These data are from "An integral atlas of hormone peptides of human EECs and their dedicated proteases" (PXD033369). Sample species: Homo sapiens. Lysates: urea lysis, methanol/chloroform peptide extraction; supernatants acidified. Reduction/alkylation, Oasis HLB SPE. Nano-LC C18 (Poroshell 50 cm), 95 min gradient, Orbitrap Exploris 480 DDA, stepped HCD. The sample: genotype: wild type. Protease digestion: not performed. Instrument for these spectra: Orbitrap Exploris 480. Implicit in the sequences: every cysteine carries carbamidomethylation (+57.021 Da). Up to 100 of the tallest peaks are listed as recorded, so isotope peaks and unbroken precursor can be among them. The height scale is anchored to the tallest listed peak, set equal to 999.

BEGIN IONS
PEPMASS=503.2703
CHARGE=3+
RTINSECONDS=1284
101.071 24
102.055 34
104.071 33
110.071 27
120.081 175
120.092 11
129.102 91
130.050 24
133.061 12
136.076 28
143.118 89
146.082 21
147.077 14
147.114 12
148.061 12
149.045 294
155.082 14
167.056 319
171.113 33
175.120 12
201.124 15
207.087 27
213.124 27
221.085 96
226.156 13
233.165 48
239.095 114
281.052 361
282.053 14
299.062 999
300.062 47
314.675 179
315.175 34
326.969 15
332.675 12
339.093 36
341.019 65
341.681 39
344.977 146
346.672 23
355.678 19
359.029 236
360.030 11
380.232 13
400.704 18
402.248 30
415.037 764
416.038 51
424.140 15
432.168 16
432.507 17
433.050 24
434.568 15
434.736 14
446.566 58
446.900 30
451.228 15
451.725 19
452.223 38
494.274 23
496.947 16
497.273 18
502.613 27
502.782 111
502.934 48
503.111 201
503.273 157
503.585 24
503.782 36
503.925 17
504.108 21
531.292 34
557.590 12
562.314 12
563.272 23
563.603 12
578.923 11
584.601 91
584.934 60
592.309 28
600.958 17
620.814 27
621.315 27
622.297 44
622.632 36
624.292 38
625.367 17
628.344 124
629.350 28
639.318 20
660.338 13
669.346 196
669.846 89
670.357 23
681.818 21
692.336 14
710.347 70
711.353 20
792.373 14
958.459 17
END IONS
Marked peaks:
y2 +GA: 147.077
y4 +VR: 402.248
y5 +E: 531.292
y6 +P: 628.344
y6²⁺: 314.675
y10: 958.459
y12²⁺ +PK: 592.309
y13²⁺ +G: 620.814
y14²⁺ +P: 669.346
y14³⁺: 446.566
b2 +AV: 171.113
y7-NH3²⁺: 341.681
y14-H2O²⁺: 660.338
a2: 143.118
E immonium: 102.055
y6²⁺ isotope: 315.175
y14³⁺ isotope: 446.900
y13²⁺ isotope: 621.315
y6 isotope: 629.350
y14²⁺ isotope: 669.846
Top candidate: AVPGPKDGSAPEVRGA
Certainty: 0.90
Modifications: none
Elemental formula: C64H106N20O22
Theoretical neutral mass: 1506.7791 Da
Precursor error: +6.6 ppm
Share of listed intensity explained: 16%
Backbone bonds with an ion: 8 of 15
Species: Homo sapiens
Measured neutral mass: 1506.789 Da